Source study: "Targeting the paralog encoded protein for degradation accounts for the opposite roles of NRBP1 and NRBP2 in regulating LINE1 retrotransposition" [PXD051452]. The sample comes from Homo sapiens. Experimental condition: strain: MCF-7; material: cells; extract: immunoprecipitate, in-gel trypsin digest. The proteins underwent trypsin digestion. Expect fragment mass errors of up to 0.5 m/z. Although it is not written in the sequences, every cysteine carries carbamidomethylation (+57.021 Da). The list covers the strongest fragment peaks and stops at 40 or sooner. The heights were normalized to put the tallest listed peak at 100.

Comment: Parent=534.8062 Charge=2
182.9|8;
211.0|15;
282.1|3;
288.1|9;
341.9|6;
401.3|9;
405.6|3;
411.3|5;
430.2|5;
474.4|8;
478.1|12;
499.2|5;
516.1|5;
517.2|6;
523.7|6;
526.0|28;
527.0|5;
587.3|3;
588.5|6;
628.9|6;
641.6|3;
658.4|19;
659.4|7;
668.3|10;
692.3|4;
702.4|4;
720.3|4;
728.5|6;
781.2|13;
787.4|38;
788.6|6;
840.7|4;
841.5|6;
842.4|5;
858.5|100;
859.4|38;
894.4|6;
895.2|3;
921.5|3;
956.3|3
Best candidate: [Delta:H(2)C(2)]-LAAEQELIR
Posterior probability: 0.70
Other candidates: other (0.30)
Observed mass: 1067.598 Da
Annotated peaks: {"a2": 182.9, "b2": 211.0, "b3": 282.1, "y2": 288.1, "y3": 401.3, "b4": 411.3, "precursor-H2O++": 526.0, "y5": 658.4, "y5 isotope": 659.4, "b6": 668.3, "b7": 781.2, "y6": 787.4, "y6 isotope": 788.6, "y7-NH3": 841.5, "y7": 858.5, "y7 isotope": 859.4, "b8": 894.4, "b8 isotope": 895.2}